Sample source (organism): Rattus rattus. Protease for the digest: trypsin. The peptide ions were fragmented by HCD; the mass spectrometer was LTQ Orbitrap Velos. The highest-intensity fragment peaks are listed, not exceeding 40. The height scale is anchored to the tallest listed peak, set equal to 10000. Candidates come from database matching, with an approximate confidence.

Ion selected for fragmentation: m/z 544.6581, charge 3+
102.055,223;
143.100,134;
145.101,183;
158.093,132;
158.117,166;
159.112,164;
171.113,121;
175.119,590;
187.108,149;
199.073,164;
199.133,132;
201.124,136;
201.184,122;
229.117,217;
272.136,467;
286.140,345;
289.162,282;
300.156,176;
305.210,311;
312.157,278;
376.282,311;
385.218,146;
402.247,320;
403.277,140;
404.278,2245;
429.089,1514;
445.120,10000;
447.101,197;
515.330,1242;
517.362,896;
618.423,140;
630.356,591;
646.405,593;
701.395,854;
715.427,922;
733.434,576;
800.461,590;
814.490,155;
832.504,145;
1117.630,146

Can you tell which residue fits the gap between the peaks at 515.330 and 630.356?
It works out to 115.026, which fits aspartate (D) (residue mass 115.027).

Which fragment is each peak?
175.119  y(1)+ +R
289.162  y(2)+ +N
402.247  y(3)+ +L
515.330  y(4)+ +L
630.356  y(5)+ +D
701.395  y(6)+ +A
800.461  y(7)+ +V
404.278  b(1)+ +[iTRAQ8plex]-V
517.362  b(2)+ +L
646.405  b(3)+ +E
733.434  b(4)+ +S
832.504  b(5)+ +V
1117.630  b(8)+ +VAD
158.093  y(1)-NH3+
272.136  y(2)-NH3+
385.218  y(3)-NH3+
715.427  b(4)-H2O+
814.490  b(5)-H2O+
376.282  a(1)+
618.423  a(3)+
159.112  internal SV-CO
171.113  internal VA
187.108  internal SV
201.124  internal DL-CO
229.117  internal DL
286.140  internal VAD
300.156  internal ADL
102.055  Imm-E
305.210  cleaved tag

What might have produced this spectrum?
[iTRAQ8plex]-VLESVVADLLNR
ID confidence: high, 99%

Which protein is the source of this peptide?
Vacuolar protein sorting 13 homolog C (Vps13c, A0A8I5ZMR7, Rattus norvegicus), residues 2 to 13.